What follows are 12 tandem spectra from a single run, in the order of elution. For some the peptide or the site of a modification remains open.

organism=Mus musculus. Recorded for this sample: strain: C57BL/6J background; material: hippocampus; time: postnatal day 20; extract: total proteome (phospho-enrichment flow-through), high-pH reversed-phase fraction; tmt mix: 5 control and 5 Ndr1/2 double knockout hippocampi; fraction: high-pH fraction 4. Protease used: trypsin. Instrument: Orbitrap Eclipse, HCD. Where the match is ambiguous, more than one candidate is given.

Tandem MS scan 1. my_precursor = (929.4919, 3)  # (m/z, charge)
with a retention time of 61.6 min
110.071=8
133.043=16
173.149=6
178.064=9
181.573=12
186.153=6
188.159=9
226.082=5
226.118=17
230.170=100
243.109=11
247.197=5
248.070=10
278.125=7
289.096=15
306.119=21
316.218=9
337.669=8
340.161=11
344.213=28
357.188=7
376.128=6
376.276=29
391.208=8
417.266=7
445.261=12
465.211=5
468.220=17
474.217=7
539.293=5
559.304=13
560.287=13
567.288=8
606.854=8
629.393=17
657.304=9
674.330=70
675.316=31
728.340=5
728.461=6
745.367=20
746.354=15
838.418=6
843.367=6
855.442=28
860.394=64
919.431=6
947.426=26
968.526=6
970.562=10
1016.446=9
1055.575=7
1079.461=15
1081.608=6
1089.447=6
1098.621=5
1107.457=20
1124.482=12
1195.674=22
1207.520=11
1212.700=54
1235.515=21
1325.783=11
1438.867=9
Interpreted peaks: cleaved tag at 230.170; b4 at 674.330; b6 at 860.394; y8 at 1212.700; y1 at 376.276; b1 at 344.213; b7 at 947.426; y8-NH3 at 1195.674; b9 at 1235.515; b5 at 745.367; b8 at 1107.457; internal PQNQ at 468.220; internal PQ at 226.118; y3-NH3 at 629.393; imm. C(cam) at 133.043; a8 at 1079.461; internal C[+57.0215]Q at 289.096; b3 at 559.304; b2 at 445.261; internal PQN at 340.161; a9 at 1207.520; internal QN at 243.109; y9 at 1325.783; internal SC[+57.0215] at 248.070; y6-NH3 at 970.562; a1 at 316.218; b4-NH3 at 657.304; y10 at 1438.867; y8++ at 606.854; internal PQNQV at 567.288; a2 at 417.266; y4-NH3 at 728.461; b6-NH3 at 843.367; a7 at 919.431; internal SC[+57.0215]Q at 376.128; b8-H2O at 1089.447; b5-NH3 at 728.340; y7-NH3 at 1098.621
Interpretation: [+229.1629]-NTNDAN[+0.9840]SC[+57.0215]QIIIPQNQVNRK[+229.1629]
Assignment confidence: 0.95
PTMs: a TMT 6/10/11-plex tag on the N-terminus, deamidation on N6, carbamidomethylation on C8 and a TMT 6/10/11-plex tag on K20
Calculated monoisotopic mass: 2785.4547 Da
Matched intensity: 74%
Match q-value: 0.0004
Observed mass: 2785.454 Da
Residues whose order the peaks leave open: P13-R19

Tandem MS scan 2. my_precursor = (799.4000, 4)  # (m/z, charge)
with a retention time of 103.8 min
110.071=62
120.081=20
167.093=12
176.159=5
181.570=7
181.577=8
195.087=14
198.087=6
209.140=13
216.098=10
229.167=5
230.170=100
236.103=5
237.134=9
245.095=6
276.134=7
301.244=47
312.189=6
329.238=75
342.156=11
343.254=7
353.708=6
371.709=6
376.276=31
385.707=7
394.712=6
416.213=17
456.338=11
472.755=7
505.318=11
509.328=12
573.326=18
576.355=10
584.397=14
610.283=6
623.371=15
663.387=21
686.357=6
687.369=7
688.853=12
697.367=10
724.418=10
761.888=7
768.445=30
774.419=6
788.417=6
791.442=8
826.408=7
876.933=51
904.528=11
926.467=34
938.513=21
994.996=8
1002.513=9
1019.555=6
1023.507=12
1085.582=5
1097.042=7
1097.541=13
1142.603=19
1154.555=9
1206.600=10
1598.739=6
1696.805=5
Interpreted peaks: cleaved tag at 230.170; b1 at 329.238; imm. H at 110.071; y12++ at 876.933; a1 at 301.244; y13++ at 926.467; y1 at 376.276; b7-CH4SO at 938.513; y4 at 663.387; imm. F at 120.081; b9-CH4SO at 1142.603; b3 at 573.326; b4-CH4SO at 623.371; internal GH at 195.087; y16++ M+1 at 1097.541; internal HV-CO at 209.140; internal GH-CO at 167.093; y15++ at 1023.507; y9-NH3++ at 688.853; b3-CH4SO at 509.328; y6 at 904.528; y2 at 505.318; internal FGH at 342.156; b9 at 1206.600; internal NT at 216.098; b5-CH4SO at 724.418; y3 at 576.355; y9++ at 697.367; internal HV at 237.134; b7 at 1002.513; y17++ at 1154.555; y14++ at 994.996; y5 at 791.442; y16++ at 1097.042; y11++ at 826.408; b4 at 687.369; y10++ at 761.888; internal PM[+15.9949] at 245.095; b5 at 788.417; y7 at 1019.555; internal NT-H2O at 198.087; y5-NH3 at 774.419; b8-CH4SO at 1085.582
Interpretation: [+229.1629]-VPM[+15.9949]NTVDFGHVTEEW[+31.9898]RDLQSAEK[+229.1629]
Assignment confidence: 0.80
Not ruled out: [+229.1629]-VP[+15.9949]MNTVDFGHVTEEW[+31.9898]RDLQSAEK[+229.1629] 0.05
Positional isomers that this scan does not fully resolve.
Protein's organism: Mus musculus
Observed mass: 3193.571 Da

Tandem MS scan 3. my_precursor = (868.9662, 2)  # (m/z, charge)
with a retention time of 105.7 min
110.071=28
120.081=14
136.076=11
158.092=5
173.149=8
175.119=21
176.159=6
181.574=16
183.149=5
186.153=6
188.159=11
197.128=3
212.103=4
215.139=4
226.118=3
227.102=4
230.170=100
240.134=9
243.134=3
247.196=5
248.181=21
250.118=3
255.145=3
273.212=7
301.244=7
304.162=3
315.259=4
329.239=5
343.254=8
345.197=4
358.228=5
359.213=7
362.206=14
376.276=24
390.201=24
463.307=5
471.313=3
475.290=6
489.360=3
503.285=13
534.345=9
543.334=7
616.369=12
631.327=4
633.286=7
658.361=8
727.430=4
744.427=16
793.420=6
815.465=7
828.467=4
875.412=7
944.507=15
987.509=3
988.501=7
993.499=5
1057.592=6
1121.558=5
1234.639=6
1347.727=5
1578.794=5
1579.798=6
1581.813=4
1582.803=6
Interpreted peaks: cleaved tag at 230.170; b1 at 390.201; y1 at 175.119; b4 at 744.427; b6 at 944.507; a1 at 362.206; b2 at 503.285; b3 at 616.369; imm. Y at 136.076; b5 at 815.465; a2 at 475.290; y6 at 793.420; y10 at 1234.639; b7 at 1057.592; y8 at 993.499; y1-NH3 at 158.092; y11 at 1347.727; y9 at 1121.558; y2 at 304.162
Interpretation: [+229.1629]-C[+57.0215]LLQAELVNYER
Assignment confidence: 0.99
PTMs: a TMT 6/10/11-plex tag on the N-terminus and carbamidomethylation on C1
Calculated monoisotopic mass: 1735.9130 Da
Matched intensity: 47%
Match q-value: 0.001
Protein's organism: Mus musculus
Observed mass: 1735.918 Da
Residues whose order the peaks leave open: V8-Y10

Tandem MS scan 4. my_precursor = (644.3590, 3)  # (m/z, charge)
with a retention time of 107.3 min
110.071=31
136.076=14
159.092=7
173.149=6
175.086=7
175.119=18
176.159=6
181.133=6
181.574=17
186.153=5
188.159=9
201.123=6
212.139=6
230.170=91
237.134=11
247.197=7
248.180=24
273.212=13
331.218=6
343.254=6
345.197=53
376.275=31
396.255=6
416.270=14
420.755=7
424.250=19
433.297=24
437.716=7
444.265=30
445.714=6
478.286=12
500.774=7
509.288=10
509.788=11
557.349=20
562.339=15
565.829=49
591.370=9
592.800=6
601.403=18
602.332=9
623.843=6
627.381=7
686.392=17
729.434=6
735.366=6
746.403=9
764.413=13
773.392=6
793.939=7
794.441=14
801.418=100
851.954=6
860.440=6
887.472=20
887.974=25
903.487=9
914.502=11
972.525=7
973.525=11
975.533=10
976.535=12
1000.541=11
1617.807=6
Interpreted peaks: b5 at 801.418; cleaved tag at 230.170; b1 at 345.197; y7++ at 565.829; y1 at 376.275; b2 at 444.265; y2 at 433.297; b3 at 557.349; b4 at 686.392; y3 at 562.339; a2 at 416.270; y4 at 764.413; y6++ M+1 at 509.788; y6-NH3 at 1000.541; b6 at 914.502; y6++ at 509.288; y4-H2O at 746.403; y5-NH3 at 903.487; imm. W at 159.092; y11++ at 793.939; y6-NH3++ at 500.774
Interpretation: [+229.1629]-DVLEDIPRW[+15.9949]EGK[+229.1629]
Assignment confidence: 0.75
Observed mass: 1930.055 Da

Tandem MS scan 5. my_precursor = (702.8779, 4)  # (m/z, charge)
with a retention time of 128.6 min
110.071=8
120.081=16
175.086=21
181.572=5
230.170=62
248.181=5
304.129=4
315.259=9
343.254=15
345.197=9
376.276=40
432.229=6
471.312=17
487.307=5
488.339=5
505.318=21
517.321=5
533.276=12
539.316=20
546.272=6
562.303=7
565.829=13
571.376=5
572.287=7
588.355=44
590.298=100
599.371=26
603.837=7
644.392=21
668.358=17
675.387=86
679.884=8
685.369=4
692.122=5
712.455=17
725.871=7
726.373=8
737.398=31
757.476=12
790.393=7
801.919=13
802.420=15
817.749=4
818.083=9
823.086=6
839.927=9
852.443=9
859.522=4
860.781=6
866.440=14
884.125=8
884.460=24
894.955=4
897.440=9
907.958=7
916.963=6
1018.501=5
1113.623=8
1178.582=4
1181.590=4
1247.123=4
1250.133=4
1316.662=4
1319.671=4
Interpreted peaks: cleaved tag at 230.170; y1 at 376.276; b10++ at 737.398; b3 at 599.371; y3-NH3 at 644.392; y2 at 505.318; y6++ at 539.316; y8++ at 668.358; b2 at 471.312; b4 at 712.455; imm. F at 120.081; b11++ M+1 at 802.420; b1 at 343.254; b12++ at 866.440; b11++ at 801.919; b7++ at 565.829; y4-NH3 at 757.476; y12++ at 897.440; a1 at 315.259; y11++ at 839.927; b7-NH3 at 1113.623; b9++ at 679.884; y9++ M+1 at 726.373; y7++ at 603.837; y10++ at 790.393; b13-H2O++ at 907.958; y9++ at 725.871; b13++ at 916.963; a3 at 571.376; y2-H2O at 487.307; internal TW[+15.9949] at 304.129; b5 at 859.522
Interpretation: [+229.1629]-LQQLFRDVEDEETW[+15.9949]IREK[+229.1629]
Assignment confidence: 0.75
Observed mass: 2807.482 Da

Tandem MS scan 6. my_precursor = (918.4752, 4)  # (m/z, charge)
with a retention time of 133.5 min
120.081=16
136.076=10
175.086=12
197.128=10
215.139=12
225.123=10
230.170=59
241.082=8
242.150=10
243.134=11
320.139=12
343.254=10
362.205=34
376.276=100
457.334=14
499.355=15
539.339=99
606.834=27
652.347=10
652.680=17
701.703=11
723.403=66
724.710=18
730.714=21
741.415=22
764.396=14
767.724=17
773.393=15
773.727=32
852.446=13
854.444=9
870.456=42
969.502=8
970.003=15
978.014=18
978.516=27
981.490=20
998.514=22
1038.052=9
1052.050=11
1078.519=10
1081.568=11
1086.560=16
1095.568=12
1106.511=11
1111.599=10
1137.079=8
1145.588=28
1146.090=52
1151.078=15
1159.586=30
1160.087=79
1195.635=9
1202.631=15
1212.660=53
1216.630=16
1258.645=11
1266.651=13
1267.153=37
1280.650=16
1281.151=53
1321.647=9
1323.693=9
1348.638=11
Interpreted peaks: y1 at 376.276; y2 at 539.339; b17++ M+1 at 1160.087; y3-H2O at 723.403; cleaved tag at 230.170; b8 at 1212.660; y4 at 870.456; b17+++ M+1 at 773.727; b17++ at 1159.586; b8++ at 606.834; b14++ M+1 at 978.516; y5 at 998.514; y3 at 741.415; y5-NH3 at 981.490; b14++ at 978.014; b14+++ M+1 at 652.680; b16-NH3++ at 1086.560; b19++ at 1280.650; imm. F at 120.081; b17-NH3++ at 1151.078; b2 at 499.355; b14-NH3++ M+1 at 970.003; b17+++ at 773.393; y4-H2O at 852.446; internal EL-CO at 215.139; internal EL at 243.134; internal LQ at 242.150; b1 at 343.254; imm. Y at 136.076; y6 at 1111.599; internal EL-H2O at 225.123; b14+++ at 652.347; b8-NH3 at 1195.635; b14-NH3++ at 969.502
Interpretation: [+229.1629]-LRPEMLQDLRENTEFSELELQEW[+15.9949]YK[+229.1629]
Assignment confidence: 0.40
Observed mass: 3669.872 Da

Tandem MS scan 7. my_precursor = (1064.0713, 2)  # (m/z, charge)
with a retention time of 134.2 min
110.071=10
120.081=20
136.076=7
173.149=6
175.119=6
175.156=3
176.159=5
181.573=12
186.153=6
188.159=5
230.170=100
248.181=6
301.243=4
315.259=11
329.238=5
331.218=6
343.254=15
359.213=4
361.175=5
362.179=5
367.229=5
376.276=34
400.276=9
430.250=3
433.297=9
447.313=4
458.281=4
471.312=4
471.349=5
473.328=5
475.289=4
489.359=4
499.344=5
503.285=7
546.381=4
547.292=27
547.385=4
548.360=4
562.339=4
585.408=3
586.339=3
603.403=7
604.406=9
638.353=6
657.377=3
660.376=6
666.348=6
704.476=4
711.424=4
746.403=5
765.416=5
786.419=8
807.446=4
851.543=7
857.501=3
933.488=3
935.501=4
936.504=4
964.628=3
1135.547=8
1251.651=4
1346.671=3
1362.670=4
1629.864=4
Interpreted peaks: cleaved tag at 230.170; y1 at 376.276; b3 at 547.292; imm. F at 120.081; y2 at 433.297; b4 at 660.376; b1 at 331.218; y4-H2O at 746.403; b5 at 807.446; y3 at 562.339; b6 at 935.501
Interpretation: [+229.1629]-TTDIFQTVDLW[+15.9949]EGK[+229.1629]
Assignment confidence: 0.70
Observed mass: 2126.128 Da

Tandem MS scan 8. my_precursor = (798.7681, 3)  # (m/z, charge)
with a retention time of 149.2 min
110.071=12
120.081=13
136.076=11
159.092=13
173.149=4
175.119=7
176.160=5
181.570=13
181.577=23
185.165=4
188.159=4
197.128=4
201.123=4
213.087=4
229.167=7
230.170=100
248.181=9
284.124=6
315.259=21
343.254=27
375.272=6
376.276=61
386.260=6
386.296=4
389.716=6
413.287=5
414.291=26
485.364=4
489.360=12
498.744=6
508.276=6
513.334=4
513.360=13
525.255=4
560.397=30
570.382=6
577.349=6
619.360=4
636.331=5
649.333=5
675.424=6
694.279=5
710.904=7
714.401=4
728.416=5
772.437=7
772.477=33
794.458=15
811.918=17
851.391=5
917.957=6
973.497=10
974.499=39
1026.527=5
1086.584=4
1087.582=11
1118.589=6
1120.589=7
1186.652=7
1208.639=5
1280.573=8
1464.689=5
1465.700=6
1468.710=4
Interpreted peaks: cleaved tag at 230.170; y1 at 376.276; b8 at 974.499; y5 at 772.477; y3 at 560.397; b1 at 343.254; b2 at 414.291; a1 at 315.259; b3 at 513.360; imm. W at 159.092; y2 at 489.360; b9 at 1087.582; b6 at 772.437; b10 at 1186.652; y10++ at 710.904; b4 at 570.382; internal PDA at 284.124; y4 at 675.424; y8 at 1208.639; y17++ at 1026.527; a3 at 485.364; a2 at 386.296; internal PD at 213.087
Interpretation: [+229.1629]-IAVGSDSDLVIWDPDALK[+229.1629] with a sodium ion in place of a proton (+21.982 Da) (unlocalised)
Assignment confidence: 0.90
Protein's organism: Mus musculus
Observed mass: 2393.282 Da

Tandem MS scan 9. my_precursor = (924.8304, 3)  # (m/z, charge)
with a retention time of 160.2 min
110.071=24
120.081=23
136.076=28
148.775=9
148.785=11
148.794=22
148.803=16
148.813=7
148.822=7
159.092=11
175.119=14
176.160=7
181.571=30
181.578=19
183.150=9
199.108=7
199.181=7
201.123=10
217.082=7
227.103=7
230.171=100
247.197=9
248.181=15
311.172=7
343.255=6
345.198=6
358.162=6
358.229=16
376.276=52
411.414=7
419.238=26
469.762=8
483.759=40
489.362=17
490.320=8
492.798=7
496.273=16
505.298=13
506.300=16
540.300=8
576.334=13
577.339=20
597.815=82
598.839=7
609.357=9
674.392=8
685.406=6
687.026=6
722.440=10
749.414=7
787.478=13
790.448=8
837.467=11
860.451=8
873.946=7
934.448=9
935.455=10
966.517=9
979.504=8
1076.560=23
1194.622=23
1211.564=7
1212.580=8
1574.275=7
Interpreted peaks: cleaved tag at 230.171; b8++ at 597.815; y1 at 376.276; b6++ at 483.759; imm. Y at 136.076; b5++ at 419.238; imm. H at 110.071; y7 at 1076.560; b8 at 1194.622; b2 at 496.273; b5 at 837.467; imm. W at 159.092; b4 at 722.440; b6 at 966.517; b3 at 609.357; y6 at 979.504; b7++ at 540.300; y5-H2O at 860.451; y2 at 490.320; y4 at 749.414; internal PT at 199.108; internal IDE at 358.162
Interpretation: [+229.1629]-EHLIDELDYILLPTEGW[+15.9949]NK[+229.1629]
Assignment confidence: 0.75
Observed mass: 2771.469 Da

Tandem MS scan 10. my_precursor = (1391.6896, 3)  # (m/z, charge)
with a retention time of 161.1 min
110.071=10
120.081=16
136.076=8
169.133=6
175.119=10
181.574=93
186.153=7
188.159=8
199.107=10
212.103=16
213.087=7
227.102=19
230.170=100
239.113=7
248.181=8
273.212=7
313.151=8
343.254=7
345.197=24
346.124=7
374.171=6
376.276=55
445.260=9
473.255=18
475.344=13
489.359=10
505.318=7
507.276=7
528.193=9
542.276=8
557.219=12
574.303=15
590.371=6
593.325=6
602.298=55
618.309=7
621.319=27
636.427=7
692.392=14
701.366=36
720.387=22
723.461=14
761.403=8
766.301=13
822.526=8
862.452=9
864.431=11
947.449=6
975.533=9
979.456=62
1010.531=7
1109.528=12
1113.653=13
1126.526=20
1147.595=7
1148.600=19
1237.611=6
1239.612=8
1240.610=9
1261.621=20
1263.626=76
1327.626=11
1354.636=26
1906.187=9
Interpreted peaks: cleaved tag at 230.170; b6 at 979.456; y1 at 376.276; b3 at 602.298; b4 at 701.366; b9 at 1354.636; b1 at 345.197; b7 at 1126.526; b2 at 473.255; imm. F at 120.081; a3 at 574.303; y4 at 723.461; y8 at 1113.653; internal PNTED at 557.219; b5 at 864.431; imm. H at 110.071; y2 at 489.359; a2 at 445.260; internal PEEGD at 528.193; b8 M+1 at 1240.610; internal PNT at 313.151; y5 at 822.526; imm. Y at 136.076; b8 at 1239.612; y3 at 636.427; internal TED at 346.124
Interpretation: [+229.1629]-DQEVYDFIDPNTEDVAVPEEGDTHIGSFVSFLK[+229.1629] selected as M+2
Assignment confidence: 0.90
PTMs: a TMT 6/10/11-plex tag on the N-terminus and a TMT 6/10/11-plex tag on K33
Calculated monoisotopic mass: 4170.0363 Da
Matched intensity: 51%
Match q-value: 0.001
Protein's organism: Mus musculus
Observed mass: 4172.047 Da (M+2 peak)
Residues whose order the peaks leave open: P10-I25, G26-F28

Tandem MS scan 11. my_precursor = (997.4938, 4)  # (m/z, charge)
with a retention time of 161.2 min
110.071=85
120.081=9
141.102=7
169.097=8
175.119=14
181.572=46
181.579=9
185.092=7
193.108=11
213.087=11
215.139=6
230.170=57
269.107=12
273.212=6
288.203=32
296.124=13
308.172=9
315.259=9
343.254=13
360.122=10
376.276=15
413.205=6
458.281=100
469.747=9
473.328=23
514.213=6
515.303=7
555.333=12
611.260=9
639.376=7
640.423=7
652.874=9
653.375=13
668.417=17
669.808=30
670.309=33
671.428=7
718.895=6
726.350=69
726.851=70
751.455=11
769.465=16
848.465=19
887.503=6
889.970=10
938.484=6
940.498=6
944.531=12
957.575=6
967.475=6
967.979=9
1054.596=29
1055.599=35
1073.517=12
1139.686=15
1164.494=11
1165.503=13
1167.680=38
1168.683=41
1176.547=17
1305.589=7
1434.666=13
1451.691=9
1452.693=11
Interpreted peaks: b2 at 458.281; imm. H at 110.071; y12++ M+1 at 726.851; y12++ at 726.350; cleaved tag at 230.170; b9 M+1 at 1168.683; b9 at 1167.680; b8 M+1 at 1055.599; y2 at 288.203; b8 at 1054.596; b4 at 668.417; b5 at 769.465; a9 at 1139.686; y12-NH3 at 1434.666; b1 at 343.254; b10++ M+1 at 653.375; b3 at 555.333; y12 M+1 at 1452.693; internal DP at 213.087; b5-H2O at 751.455; a1 at 315.259; y7++ at 469.747; y12 at 1451.691; internal GLH at 308.172; imm. F at 120.081; b10++ at 652.874; internal PA at 169.097; internal DP-CO at 185.092; internal PA-CO at 141.102; a4 at 640.423; y7 at 938.484; internal PATED at 514.213; internal LT at 215.139
Interpretation: [+229.1629]-IDPLTLDGLHM[+15.9949]LNDPDMVLADPATEDTFRMDRL selected as M+1
Assignment confidence: 0.45
Not ruled out: [+229.1629]-IDPLTLDGLHMLNDPDM[+15.9949]VLADPATEDTFRMDRL selected as M+1 0.45
Positional isomers that this scan does not fully resolve.
Protein's organism: Mus musculus
Observed mass: 3985.946 Da (M+1 peak)

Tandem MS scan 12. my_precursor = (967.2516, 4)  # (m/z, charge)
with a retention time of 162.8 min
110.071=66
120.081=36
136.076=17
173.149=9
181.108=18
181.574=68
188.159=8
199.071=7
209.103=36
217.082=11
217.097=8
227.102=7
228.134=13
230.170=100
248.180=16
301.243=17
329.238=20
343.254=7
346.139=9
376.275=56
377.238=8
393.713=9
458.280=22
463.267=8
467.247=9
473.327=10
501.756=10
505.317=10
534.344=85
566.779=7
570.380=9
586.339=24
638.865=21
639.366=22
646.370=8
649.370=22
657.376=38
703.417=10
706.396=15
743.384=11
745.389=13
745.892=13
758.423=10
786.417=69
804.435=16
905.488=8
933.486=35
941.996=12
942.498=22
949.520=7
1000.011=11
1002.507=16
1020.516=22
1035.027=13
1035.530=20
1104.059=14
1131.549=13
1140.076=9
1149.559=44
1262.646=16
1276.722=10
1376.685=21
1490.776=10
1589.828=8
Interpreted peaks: cleaved tag at 230.170; y3 at 534.344; b5 at 786.417; imm. H at 110.071; y1 at 376.275; b8 at 1149.559; b4 at 657.376; internal AH at 209.103; imm. F at 120.081; b6 at 933.486; b3 at 586.339; b2 at 458.280; b7 at 1020.516; y15++ M+1 at 942.498; y4 at 649.370; b4-H2O at 639.366; y9++ at 638.865; b10 at 1376.685; b1 at 329.238; y17++ M+1 at 1035.530; internal AH-CO at 181.108; a1 at 301.243; imm. Y at 136.076; b9 at 1262.646; b7-H2O at 1002.507; b8-H2O at 1131.549; internal LN at 228.134; y17++ at 1035.027; y15++ at 941.996; internal SE at 217.082; a5 at 758.423; y9 at 1276.722; internal VDM at 346.139; a6 at 905.488; internal SE-H2O at 199.071
Interpretation: [+229.1629]-VEQAEFSELNLVAHADGTYAVDMQVLRN[+0.9840]GTK[+229.1629] selected as M+1
Assignment confidence: 0.90
PTMs: a TMT 6/10/11-plex tag on the N-terminus, deamidation on N28 and a TMT 6/10/11-plex tag on K31
Calculated monoisotopic mass: 3863.9769 Da
Matched intensity: 74%
Protein's organism: Mus musculus
Observed mass: 3864.977 Da (M+1 peak)
Residues whose order the peaks leave open: L11-H14, A15-D16, G17-D22, M23-R27, G29-T30